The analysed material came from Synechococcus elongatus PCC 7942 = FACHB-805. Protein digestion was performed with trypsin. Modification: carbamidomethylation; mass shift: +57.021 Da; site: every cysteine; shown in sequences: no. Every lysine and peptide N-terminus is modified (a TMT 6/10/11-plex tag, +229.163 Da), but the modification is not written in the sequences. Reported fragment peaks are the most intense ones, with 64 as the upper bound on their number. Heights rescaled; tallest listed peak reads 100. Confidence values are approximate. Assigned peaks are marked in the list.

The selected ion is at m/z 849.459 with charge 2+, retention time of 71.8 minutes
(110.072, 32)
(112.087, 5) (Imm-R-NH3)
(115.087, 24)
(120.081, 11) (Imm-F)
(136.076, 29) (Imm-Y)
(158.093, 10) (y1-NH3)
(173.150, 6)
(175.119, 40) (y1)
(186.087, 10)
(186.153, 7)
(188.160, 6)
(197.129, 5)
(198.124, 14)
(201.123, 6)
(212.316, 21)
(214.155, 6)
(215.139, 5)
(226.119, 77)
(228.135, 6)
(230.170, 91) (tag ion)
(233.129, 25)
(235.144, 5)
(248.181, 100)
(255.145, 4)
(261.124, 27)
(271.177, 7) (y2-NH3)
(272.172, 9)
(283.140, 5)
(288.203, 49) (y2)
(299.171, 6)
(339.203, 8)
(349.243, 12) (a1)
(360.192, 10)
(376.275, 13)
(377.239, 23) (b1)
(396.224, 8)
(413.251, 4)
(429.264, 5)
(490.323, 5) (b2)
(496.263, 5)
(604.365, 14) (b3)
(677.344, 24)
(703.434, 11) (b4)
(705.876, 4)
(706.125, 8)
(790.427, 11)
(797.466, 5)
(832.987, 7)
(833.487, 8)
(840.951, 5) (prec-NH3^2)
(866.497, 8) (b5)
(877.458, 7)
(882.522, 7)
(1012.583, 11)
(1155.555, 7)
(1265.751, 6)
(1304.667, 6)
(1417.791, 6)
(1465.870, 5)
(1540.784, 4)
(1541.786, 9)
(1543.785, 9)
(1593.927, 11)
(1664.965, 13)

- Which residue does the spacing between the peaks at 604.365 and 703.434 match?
  The gap is 99.069, which matches valine (V), residue mass 99.068.

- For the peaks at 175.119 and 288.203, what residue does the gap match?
  That is a gap of 113.084, so it matches leucine or isoleucine (L/I) (residue mass 113.084).

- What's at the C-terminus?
  Residue: arginine (R).

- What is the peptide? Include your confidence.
  FLNVYVNSEDIR, probability 0.99